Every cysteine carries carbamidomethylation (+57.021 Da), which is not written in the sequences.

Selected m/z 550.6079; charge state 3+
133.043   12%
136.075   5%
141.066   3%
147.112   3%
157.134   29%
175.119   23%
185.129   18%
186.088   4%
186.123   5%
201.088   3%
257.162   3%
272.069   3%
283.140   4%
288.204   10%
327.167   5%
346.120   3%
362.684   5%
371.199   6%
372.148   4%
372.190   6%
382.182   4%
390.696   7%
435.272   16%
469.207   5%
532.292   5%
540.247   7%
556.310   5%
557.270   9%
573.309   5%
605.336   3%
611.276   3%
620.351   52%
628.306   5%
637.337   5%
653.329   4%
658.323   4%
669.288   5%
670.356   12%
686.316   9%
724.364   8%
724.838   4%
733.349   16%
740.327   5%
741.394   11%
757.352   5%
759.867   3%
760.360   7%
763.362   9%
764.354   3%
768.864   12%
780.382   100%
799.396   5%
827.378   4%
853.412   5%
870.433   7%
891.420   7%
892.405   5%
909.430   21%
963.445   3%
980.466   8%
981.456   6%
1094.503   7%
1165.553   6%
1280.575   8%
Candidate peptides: {"LAGKDANAECANFIR": "confident"}
Modified residues: only the fixed ones; Mass error: +1.7 ppm; Cleavages seen: 12 of 14; From protein: Semaphorin-3D (Sema3d, Q8BH34); Location: 119-133; Residues the ladder does not order: G3-K4, A11-N12
Labelled peaks: {"y1": 175.119, "y2": 288.204, "y3": 435.272, "y5": 620.351, "y6": 780.382, "y6++": 390.696, "y7": 909.430, "y8": 980.466, "y9": 1094.503, "y10": 1165.553, "y11": 1280.575, "y13++": 733.349, "y14++": 768.864, "b2": 185.129, "b6": 556.310, "b7": 670.356, "b8": 741.394, "b8++": 371.199, "b9": 870.433, "y4-NH3": 532.292, "y6-NH3": 763.362, "y6-NH3++": 382.182, "y7-H2O": 891.420, "y7-NH3": 892.405, "y8-NH3": 963.445, "y13-NH3++": 724.838, "y14-H2O++": 759.867, "y14-NH3++": 760.360, "b7-NH3": 653.329, "b7-NH3++": 327.167, "b8-NH3": 724.364, "b8-NH3++": 362.684, "b9-NH3": 853.412, "a2": 157.134, "int AN": 186.088, "int GK": 186.123, "int AE": 201.088, "int AGK": 257.162, "int CAN": 346.120, "int AGKD": 372.190, "immonium C(cam)": 133.043}

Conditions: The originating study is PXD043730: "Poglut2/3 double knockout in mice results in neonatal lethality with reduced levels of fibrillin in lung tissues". Source organism: Mus musculus. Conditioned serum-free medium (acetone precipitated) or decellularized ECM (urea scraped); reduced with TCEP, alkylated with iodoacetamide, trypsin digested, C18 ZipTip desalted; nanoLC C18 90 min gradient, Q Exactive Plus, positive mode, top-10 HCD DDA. Protease: trypsin. Fragmentation method: HCD.